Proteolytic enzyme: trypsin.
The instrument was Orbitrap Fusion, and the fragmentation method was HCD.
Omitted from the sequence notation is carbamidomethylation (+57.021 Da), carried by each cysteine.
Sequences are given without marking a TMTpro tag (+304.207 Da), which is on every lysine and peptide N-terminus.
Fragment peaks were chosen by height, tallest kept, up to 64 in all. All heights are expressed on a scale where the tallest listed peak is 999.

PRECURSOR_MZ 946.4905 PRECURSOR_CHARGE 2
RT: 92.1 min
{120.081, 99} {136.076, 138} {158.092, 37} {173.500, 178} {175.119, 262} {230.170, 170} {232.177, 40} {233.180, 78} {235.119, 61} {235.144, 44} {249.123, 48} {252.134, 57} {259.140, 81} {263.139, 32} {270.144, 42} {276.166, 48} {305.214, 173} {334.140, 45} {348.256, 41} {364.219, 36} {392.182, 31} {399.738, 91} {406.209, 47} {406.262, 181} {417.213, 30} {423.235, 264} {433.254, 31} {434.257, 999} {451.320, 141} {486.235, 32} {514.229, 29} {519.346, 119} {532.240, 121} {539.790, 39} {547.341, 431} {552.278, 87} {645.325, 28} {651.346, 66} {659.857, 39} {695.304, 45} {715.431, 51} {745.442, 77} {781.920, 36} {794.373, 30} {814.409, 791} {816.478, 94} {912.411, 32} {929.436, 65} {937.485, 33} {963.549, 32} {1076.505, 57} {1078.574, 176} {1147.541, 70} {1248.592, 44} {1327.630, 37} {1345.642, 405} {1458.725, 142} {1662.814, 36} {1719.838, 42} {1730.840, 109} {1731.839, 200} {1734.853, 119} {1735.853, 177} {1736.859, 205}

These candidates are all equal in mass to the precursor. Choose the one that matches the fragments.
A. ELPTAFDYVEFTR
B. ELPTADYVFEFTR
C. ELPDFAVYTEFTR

A - ELPTAFDYVEFTR. The number of matched b and y ions is 18 for A, 13 for B and 9 for C.

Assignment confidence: firm, 99%
Fragment annotation: immonium F = 120.081, immonium Y = 136.076, y1-NH3 = 158.092, y1 = 175.119, int. YV-CO = 235.144, int. FT = 249.123, int. PTA-H2O = 252.134, y2-NH3 = 259.140, int. YV = 263.139, int. PTA = 270.144, y2 = 276.166, cleaved tag = 305.214, int. AFD = 334.140, int. YVE = 392.182, y3-NH3 = 406.209, a1 = 406.262, int. PTAF = 417.213, y3 = 423.235, b1 = 434.257, a2 = 519.346, int. PTAFD = 532.240, b2 = 547.341, y4 = 552.278, y5 = 651.346, int. PTAFDY = 695.304, b4 = 745.442, y6 = 814.409, b5 = 816.478, y7-NH3 = 912.411, y7 = 929.436, prec-H2O++ = 937.485, b6 = 963.549, y8 = 1076.505, b7 = 1078.574, y9 = 1147.541, y10 = 1248.592, y11-H2O = 1327.630, y11 = 1345.642, y12 = 1458.725